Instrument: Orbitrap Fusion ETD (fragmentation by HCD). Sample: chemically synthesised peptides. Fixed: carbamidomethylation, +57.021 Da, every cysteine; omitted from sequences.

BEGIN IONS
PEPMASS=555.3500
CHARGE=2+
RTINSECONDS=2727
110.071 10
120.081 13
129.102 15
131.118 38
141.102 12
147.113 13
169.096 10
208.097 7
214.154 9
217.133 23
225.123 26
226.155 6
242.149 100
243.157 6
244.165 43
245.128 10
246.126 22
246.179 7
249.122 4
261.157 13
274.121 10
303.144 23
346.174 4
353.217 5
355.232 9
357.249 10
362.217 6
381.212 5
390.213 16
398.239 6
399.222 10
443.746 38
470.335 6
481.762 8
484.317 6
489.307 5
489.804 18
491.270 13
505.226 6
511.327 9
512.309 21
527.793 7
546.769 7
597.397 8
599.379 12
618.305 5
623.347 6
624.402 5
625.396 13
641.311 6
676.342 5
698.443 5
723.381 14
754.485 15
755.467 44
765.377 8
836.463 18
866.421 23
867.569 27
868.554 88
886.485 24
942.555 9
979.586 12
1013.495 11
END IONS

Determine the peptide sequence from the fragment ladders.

Precursor at m/z 555.3500 and 2+, hence neutral mass 1108.685 Da.

y series, reading in from the C-terminus, initial value water plus a proton (19.018):
y1 147.113: +128.095 = K
y2 244.165: +97.052 = P
y3 357.249: +113.084 = L/I
y4 470.335: +113.086 = L/I
y5 599.379: +129.044 = tentatively E
y6 698.443: +99.064 = V
y7 755.467: +57.024 = G
y8 868.554: +113.087 = L/I
The gap from the last y ion to the whole peptide (MH+) is 241.14, which corresponds to possibly L/I + Q (order not shown)

The b series goes from the N-terminus, and its starting value is a proton (1.007):
b2 242.149: +241.142 = possibly L/I + Q (order not shown)
b3 355.232: +113.083 = L/I
b 511.327: +156.095 = possibly R, or G + V (order not shown)

Sequence with mass gaps: [241.142 Da]LGV[129.044 Da]LLPK. Mass does not tell L from I, so L stands for either.

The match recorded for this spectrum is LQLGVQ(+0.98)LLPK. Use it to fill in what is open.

241.142 Da is LQ, whose residues add up to 241.143.
129.044 Da is Q(+0.98), whose residues add up to 129.043.
Whole peptide: calculated 1108.686 Da, measured 1108.685.

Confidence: 99%
Annotated peaks: y1-H2O+ = 129.10, y1+ = 147.11, a2+ = 214.15, b2-NH3+ = 225.12, y2-H2O+ = 226.16, b2+ = 242.15, b2+ iso1 = 243.16, y2+ = 244.17, b3+ = 355.23, y3+ = 357.25, internal QLGV = 398.24, internal LGVQ(+0.98) = 399.22, y4+ = 470.34, b5+ = 511.33, y5+ = 599.38, b6-NH3+ = 623.35, y6+ = 698.44, y7+ = 755.47, y8+ = 868.55, y9-NH3+ = 979.59